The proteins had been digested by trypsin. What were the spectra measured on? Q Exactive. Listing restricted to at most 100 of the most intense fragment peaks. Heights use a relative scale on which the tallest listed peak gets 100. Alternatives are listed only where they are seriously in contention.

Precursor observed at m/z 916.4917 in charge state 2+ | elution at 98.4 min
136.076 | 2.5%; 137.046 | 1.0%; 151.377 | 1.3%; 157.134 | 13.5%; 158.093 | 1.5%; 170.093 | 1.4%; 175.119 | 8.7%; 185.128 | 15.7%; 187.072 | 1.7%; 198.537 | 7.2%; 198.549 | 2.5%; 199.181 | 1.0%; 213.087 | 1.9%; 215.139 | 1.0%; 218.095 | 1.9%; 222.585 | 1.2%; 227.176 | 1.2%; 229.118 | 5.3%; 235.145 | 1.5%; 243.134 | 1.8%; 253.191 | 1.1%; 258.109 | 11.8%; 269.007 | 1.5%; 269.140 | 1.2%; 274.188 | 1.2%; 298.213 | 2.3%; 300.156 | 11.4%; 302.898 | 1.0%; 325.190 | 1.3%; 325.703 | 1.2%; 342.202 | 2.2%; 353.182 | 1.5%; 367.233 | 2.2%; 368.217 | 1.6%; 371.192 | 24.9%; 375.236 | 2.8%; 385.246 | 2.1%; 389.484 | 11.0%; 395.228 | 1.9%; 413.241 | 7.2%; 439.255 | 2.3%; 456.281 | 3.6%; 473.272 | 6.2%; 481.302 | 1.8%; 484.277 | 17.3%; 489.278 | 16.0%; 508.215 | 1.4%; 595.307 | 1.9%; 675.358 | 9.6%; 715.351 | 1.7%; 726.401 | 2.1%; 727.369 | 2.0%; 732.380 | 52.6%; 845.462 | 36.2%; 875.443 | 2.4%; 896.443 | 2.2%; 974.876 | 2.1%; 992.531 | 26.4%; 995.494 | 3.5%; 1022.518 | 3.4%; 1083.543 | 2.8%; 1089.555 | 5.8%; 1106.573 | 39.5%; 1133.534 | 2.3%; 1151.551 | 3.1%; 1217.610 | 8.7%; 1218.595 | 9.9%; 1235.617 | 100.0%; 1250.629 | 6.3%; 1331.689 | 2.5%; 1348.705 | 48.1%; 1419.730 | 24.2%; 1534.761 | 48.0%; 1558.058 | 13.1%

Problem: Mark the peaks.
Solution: 157.134 -> a2 | 158.093 -> y1-17 | 175.119 -> y1 | 185.128 -> b2 | 187.072 -> internal DA | 199.181 -> internal LI-28 | 215.139 -> internal IE-28 | 227.176 -> internal LI | 229.118 -> internal ID | 243.134 -> internal IE | 274.188 -> y2 | 298.213 -> b3 | 300.156 -> internal IDA | 342.202 -> internal LID | 375.236 -> y3 | 385.246 -> a4 | 395.228 -> b4-18 | 413.241 -> b4 | 456.281 -> a5 | 484.277 -> b5 | 489.278 -> y4 | 675.358 -> y5 | 715.351 -> y6-17 | 726.401 -> b7 | 732.380 -> y6 | 845.462 -> y7 | 992.531 -> y8 | 1089.555 -> y9-17 | 1106.573 -> y9 | 1217.610 -> y10-18 | 1218.595 -> y10-17 | 1235.617 -> y10 | 1331.689 -> y11-17 | 1348.705 -> y11 | 1419.730 -> y12 | 1534.761 -> y13

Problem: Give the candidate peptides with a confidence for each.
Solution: ALIDAIENFLGWNTVR, very strong

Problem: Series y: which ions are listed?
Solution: y1, y2, y3, y4, y5, y6, y7, y8, y9, y10, y11, y12 and y13.

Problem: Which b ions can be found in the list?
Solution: b2, b3, b4, b5 and b7.

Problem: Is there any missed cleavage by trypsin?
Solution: None were missed.